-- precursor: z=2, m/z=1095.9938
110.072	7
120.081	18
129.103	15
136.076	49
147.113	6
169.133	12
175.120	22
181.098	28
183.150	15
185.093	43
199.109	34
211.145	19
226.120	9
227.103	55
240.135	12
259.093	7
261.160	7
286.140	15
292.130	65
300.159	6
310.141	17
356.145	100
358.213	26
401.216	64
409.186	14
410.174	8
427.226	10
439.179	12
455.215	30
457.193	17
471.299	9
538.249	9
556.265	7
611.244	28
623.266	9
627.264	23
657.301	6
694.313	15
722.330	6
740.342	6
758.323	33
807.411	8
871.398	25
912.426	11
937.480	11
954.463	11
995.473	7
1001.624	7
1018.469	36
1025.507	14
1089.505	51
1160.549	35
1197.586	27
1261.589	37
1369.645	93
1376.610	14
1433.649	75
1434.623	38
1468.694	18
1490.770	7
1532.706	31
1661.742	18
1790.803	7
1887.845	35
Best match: TTTPEEVGDTAAFLFSDM(+15.99)SR - almost certain
Modified residues: oxidation on M18
Formula: C93H143N23O36S
Monoisotopic mass: 2189.9787 Da
Bonds covered: 15 of 19
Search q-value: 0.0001
Organism: Bacillus subtilis
Identified fragments: immonium F (120.08) | y1 (175.12) | b2-H2O (185.09) | b3-H2O (286.14) | int. PEE (356.15) | y3 (409.19) | int. PEEV (455.22) | int. TPEE (457.19) | y5 (611.24) | int. PEEVGD (627.26) | y6-CH4SO (694.31) | b7-H2O (740.34) | y6 (758.32) | y7 (871.40) | y8-CH4SO (954.46) | y8 (1018.47) | y9-CH4SO (1025.51) | y9 (1089.51) | y10 (1160.55) | y11-CH4SO (1197.59) | y11 (1261.59) | y13-CH4SO (1369.65) | y12 (1376.61) | y13 (1433.65) | y14 (1532.71) | y15 (1661.74) | y16 (1790.80) | y17 (1887.85)

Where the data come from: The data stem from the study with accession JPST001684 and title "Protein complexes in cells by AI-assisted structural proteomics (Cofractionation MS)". Material from Bacillus subtilis subsp. subtilis str. 168 was analysed. The sample: strain: 168. enzyme=trypsin. The measurements were made on Q Exactive.